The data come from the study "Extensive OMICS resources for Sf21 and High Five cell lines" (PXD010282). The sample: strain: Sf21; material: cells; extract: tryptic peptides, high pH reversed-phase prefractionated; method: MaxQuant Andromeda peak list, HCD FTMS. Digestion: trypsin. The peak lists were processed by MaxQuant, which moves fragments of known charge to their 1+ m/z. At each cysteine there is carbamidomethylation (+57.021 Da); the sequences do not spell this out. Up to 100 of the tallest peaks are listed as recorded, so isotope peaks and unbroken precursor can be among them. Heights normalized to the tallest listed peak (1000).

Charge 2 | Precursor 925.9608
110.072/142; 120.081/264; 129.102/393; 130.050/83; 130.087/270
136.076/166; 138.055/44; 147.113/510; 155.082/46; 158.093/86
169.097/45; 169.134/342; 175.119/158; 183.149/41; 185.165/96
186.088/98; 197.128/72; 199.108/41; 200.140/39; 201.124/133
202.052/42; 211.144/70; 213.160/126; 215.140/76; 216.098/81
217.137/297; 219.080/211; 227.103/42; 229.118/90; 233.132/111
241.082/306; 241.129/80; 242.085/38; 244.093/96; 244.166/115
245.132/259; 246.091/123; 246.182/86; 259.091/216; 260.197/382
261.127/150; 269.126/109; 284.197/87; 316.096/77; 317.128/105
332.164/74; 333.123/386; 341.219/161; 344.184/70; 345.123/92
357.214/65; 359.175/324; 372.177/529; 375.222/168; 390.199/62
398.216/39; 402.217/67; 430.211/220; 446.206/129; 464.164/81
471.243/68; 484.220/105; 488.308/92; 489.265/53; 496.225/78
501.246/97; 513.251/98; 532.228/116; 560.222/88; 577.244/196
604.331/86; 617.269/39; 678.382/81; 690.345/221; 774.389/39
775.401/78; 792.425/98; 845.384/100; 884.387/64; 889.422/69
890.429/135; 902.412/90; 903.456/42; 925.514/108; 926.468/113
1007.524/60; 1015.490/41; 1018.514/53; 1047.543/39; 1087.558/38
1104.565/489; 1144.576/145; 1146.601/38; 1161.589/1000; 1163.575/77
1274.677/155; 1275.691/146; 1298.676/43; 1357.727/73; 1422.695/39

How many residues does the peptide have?
The peptide has 16 residues.

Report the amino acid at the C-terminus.
It is lysine (K).

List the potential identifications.
LMNAM[+15.9949]IGPSQNW[+3.9949]LDLK
Confidence: fairly confident, 90%

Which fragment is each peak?
1161.589: y10
147.113: y1
1104.565: y9
129.102: y1-18
333.123: internal NAM[+15.9949]
260.197: y2
359.175: b3
217.137: a2
130.087: y1-17
245.132: b2
430.211: b4
577.244: b5
375.222: y3
1274.677: y11
446.206: internal NAM[+15.9949]I
317.128: internal MNA
792.425: y6
513.251: b5-64
488.308: y4
560.222: b5-17
464.164: internal MNAM[+15.9949]
678.382: y5
775.401: y6-17
332.164: internal AM[+15.9949]I
402.217: a4
357.214: y3-18
1007.524: y8
903.456: y7-17
617.269: internal PSQNW[+3.9949]

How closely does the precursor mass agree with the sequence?
The expected m/z is 925.9606, making the error +0.2 ppm.

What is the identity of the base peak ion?
The peak at m/z 1161.589 is y10: the last 10 residues (GPSQNWLDLK), charge 1+.

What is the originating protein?
Nuclear pore complex protein Nup93-like (LOC118273474, A0A9R0DR69, Spodoptera frugiperda), residues 141 to 156; it is shared, with other genes numbering 2.